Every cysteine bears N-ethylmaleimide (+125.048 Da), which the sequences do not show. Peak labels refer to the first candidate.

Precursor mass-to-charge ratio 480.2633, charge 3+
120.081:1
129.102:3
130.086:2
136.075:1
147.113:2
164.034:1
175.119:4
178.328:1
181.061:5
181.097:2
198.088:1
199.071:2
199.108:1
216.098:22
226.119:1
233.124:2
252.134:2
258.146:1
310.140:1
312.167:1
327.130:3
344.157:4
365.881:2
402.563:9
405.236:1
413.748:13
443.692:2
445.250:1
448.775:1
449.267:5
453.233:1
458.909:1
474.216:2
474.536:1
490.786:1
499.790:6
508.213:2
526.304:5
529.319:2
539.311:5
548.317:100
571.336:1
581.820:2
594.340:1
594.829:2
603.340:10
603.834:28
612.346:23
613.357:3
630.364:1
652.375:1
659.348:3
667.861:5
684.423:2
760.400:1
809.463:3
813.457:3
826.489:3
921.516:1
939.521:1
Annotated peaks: 175.119 [y1 +R], 529.319 [y4 +PTR], 630.364 [y5 +T], 826.489 [y7 +PV], 413.748 [y7^2+], 449.267 [y8^2+ +A], 499.790 [y9^2+ +T], 548.317 [y10^2+ +P], 365.881 [y10^3+], 612.346 [y11^2+ +Q], 216.098 [b2 +SQ], 344.157 [b3 +Q], 809.463 [y7-NH3], 405.236 [y7-NH3^2+], 490.786 [y9-H2O^2+], 539.311 [y10-H2O^2+], 603.340 [y11-H2O^2+], 603.834 [y11-NH3^2+], 667.861 [y12-NH3^2+], 198.088 [b2-H2O], 199.071 [b2-NH3], 327.130 [b3-NH3], 181.097 [internal-PT-H2O], 199.108 [internal-PT], 226.119 [internal-QP], 652.375 [internal-PVTPTR]
Candidate sequences: {"SQQPTAPVTPTRR": 0.99}
Formula: C60H103N21O20
Mass error: -0.5 ppm
Matched intensity: 78%
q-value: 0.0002
Stretches of unproven order: S1-Q2, P7-V8, P10-R12

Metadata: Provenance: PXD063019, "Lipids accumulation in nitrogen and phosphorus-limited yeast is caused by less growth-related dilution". The study's record names Yarrowia lipolytica and Rhodotorula toruloides. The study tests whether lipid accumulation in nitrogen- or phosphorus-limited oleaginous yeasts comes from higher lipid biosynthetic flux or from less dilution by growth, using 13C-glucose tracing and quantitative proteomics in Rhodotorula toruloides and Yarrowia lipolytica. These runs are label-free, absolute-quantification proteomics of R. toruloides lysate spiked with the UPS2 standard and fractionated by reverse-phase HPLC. Sample details: strain: IFO0880; material: cells; method: label-free data-dependent acquisition, Orbitrap Fusion Lumos. Enzymatic digestion was performed using trypsin. Precursor fragmentation: HCD.